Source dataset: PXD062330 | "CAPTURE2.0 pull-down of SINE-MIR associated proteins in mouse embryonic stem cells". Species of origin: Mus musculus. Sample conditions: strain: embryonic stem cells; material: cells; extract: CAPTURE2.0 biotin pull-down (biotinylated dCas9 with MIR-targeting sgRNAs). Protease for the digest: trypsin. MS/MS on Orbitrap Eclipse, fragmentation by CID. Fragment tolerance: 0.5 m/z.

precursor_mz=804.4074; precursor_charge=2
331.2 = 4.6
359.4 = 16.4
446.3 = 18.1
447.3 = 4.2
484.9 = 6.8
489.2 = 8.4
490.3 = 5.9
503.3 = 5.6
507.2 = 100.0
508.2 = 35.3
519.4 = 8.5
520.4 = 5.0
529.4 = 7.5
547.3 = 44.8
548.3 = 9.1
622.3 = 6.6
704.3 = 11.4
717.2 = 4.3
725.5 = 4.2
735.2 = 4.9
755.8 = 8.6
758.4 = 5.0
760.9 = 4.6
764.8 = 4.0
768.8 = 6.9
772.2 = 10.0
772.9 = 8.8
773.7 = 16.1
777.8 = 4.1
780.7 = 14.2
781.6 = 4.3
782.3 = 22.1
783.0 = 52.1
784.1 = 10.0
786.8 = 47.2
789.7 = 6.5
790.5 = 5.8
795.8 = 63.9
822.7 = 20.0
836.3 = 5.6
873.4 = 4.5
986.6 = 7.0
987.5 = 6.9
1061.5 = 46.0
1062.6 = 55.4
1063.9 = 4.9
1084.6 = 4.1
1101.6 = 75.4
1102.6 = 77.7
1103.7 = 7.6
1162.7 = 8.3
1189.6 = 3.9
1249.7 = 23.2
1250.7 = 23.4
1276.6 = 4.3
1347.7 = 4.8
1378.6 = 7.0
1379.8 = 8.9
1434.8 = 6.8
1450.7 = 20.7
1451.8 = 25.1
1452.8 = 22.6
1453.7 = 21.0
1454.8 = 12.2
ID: (tmt)-ESTPQTLDSSASR
Assignment confidence: 0.99
Chemical formula: C62[13C]4H111N18[15N]O27
Theoretical neutral mass: 1606.8001 Da
Error: +0.1 ppm
Order not fixed by the main ion series: P4-Q5, S9-R13
Fragment matches: 507.2 (y5); 622.3 (y6); 836.3 (y8); 1061.5 (y10); 1162.7 (y11); 1249.7 (y12); 446.3 (b2); 547.3 (b3); 873.4 (b6); 986.6 (b7); 1101.6 (b8); 489.2 (y5-H2O); 529.4 (b3-H2O); 1084.6 (b8-NH3); 331.2 (a1); 519.4 (a3); 359.4 (b1 or y7-H2O^2); 795.8 (precursor-H2O^2); 447.3 (b2 isotope); 508.2 (y5 isotope); 548.3 (b3 isotope)